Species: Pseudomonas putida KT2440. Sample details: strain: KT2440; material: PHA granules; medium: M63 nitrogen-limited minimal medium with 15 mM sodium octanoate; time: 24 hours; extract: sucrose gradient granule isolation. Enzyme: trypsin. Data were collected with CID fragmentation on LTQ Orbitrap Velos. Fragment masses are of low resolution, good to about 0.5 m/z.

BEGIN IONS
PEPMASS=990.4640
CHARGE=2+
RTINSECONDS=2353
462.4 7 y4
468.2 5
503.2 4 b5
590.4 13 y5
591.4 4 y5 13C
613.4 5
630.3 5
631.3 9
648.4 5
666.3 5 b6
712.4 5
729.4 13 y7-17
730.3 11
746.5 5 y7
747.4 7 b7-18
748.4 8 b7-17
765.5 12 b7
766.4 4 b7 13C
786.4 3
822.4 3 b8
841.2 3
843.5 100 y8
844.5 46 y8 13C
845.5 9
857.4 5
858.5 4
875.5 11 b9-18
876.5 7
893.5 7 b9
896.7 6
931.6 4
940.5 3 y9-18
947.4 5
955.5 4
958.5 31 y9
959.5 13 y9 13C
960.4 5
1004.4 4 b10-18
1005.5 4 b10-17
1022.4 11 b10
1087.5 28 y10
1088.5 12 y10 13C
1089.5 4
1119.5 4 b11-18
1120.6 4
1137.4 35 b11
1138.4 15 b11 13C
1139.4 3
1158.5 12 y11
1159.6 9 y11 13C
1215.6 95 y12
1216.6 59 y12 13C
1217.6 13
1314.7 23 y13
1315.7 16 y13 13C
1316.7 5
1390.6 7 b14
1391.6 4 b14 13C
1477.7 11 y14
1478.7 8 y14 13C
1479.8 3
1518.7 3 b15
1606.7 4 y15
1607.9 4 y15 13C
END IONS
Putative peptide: STGQEYVGAEDPGVQSVTR
Conf.: 99%
Precursor mass error: -4.9 ppm
Matched intensity: 83%
Bond coverage: 11 of 18
Measured neutral mass: 1978.913 Da
Stretches of unproven order: S1-Q4, G13-V14, S16-R19